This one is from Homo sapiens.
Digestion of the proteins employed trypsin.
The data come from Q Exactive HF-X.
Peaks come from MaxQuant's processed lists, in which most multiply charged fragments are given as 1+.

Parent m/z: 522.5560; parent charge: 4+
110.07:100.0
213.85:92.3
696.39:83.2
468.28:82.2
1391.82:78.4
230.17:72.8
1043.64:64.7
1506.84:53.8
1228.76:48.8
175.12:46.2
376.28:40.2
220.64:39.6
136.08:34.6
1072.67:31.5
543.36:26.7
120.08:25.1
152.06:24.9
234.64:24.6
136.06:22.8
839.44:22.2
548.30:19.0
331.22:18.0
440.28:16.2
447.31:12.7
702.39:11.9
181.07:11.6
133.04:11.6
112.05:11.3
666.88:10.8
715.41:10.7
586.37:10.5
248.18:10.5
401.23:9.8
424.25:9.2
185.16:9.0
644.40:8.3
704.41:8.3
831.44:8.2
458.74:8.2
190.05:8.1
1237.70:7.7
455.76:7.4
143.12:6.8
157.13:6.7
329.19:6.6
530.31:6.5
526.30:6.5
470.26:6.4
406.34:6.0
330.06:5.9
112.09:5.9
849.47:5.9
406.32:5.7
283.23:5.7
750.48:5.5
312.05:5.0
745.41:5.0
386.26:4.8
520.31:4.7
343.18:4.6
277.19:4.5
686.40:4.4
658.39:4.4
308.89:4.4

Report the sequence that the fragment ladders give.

In neutral form, the 4+ precursor at m/z 522.5560 has a mass of 2086.195 Da.

Start at 19.018 (water plus a proton) and follow the y series from the C-terminus:
y1 175.12: +156.10 = R
y ion 543.36: +368.24 = residues not identified by this step
y ion 658.39: +115.03 = D
y ion 715.41: +57.02 = G
y ion 1072.67: +357.26 = K(+229.16)
y ion 1228.76: +156.09 = maybe R, or G + V; order not shown
y ion 1391.82: +163.06 = Y
y ion 1506.84: +115.02 = possibly D
Last y ion to MH+: 580.36 = residues not identified by this step

b ions: N-terminus first, starting mass one proton (1.007):
b1 331.22: +330.21 = T with the terminal +229.16
b2 468.28: +137.06 = H
b4 696.39: +228.11 = maybe D + L/I, or E + V, or M + P; order not shown

Joining the ladders at b 468.28 and y 1506.84: 113.09 = L/I

Reading, N- to C-terminus: [+229.1629]-THL{115.02}Y{156.09}K[+229.1629]GD{368.24}R (unresolved stretches are given as masses). L = Leu or Ile.

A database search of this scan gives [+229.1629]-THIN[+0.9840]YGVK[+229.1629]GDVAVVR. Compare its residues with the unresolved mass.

115.02: N[+0.9840], 115.027 by calculation
156.09: GV, 156.090 by calculation
368.24: VAVV, 368.242 by calculation
Whole peptide: calculated 2086.194 Da, measured 2086.195.

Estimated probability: 0.98
Fragment matches: y1+ +R 175.12; y5+ 543.36; y6+ +D 658.39; y7+ +G 715.41; y8+ +K[+229.1629] 1072.67; y9++ +V 586.37; y10+ +G 1228.76; y11+ +Y 1391.82; y12+ +N[+0.9840] 1506.84; b1+ +[+229.1629]-T 331.22; b2+ +H 468.28; b2++ 234.64; b4+ +IN[+0.9840] 696.39; b6++ +YG 458.74; y12-NH3++ 745.41; b12-NH3++ 849.47; a2+ 440.28; internal K[+229.1629]GD 530.31; immonium H 110.07; immonium R-NH3 112.09; immonium Y 136.08; cleaved tag 230.17